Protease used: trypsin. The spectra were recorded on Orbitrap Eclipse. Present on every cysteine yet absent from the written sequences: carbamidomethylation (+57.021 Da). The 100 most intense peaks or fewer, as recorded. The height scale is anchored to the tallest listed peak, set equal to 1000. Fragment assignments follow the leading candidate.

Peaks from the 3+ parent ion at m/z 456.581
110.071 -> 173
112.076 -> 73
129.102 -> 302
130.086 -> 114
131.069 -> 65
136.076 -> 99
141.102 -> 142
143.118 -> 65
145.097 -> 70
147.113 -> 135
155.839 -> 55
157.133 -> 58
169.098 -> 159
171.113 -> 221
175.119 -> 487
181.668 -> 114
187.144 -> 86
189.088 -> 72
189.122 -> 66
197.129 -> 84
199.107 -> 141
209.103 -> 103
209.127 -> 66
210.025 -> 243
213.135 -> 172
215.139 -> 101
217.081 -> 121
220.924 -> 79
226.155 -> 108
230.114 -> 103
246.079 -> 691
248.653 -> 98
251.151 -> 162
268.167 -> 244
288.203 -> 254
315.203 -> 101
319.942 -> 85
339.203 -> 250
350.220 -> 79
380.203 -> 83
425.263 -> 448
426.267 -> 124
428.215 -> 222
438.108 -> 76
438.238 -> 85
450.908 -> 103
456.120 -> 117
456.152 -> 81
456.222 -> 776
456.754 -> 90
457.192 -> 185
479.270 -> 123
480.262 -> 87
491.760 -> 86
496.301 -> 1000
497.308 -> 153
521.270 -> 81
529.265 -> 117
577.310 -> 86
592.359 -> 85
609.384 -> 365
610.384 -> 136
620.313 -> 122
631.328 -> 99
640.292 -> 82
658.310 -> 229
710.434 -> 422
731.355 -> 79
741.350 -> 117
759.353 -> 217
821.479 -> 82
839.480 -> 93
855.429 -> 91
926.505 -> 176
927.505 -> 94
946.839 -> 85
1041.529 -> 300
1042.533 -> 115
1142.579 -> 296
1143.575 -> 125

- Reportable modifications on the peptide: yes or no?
  No, none to report.

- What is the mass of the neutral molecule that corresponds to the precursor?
  It is 1366.721 Da, since (m/z − 1.00728) × 3 gives that value.

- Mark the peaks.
  175.119 = y1+ +R; 288.203 = y2+ +I; 425.263 = y3+ +H; 213.135 = y3++; 496.301 = y4+ +A; 248.653 = y4++; 609.384 = y5+ +L; 710.434 = y6+ +T; 839.480 = y7+ +E; 926.505 = y8+ +S; 1041.529 = y9+ +D; 521.270 = y9++; 1142.579 = y10+ +T; 226.155 = b2+ +KP; 529.265 = b5+ +TDS; 658.310 = b6+ +E; 759.353 = b7+ +T; 479.270 = y4-NH3+; 592.359 = y5-NH3+; 209.127 = b2-NH3+; 640.292 = b6-H2O+; 741.350 = b7-H2O+; 428.215 = b8-NH3++; 731.355 = a7+; 450.908 = prec-NH3+++; 171.113 = int PT-CO; 187.144 = int TL-CO; 189.088 = int TD-CO; 197.129 = int TL-H2O; 199.107 = int PT; 209.103 = int AH; 215.139 = int TL; 217.081 = int TD; 251.151 = int HI; 110.071 = imm H; 426.267 = y3+ isotope; 497.308 = y4+ isotope; 610.384 = y5+ isotope; 927.505 = y8+ isotope; 1042.533 = y9+ isotope; 1143.575 = y10+ isotope

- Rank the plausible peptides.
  {"KPTDSETLAHIR": "near certain"}

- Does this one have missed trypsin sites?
  Zero.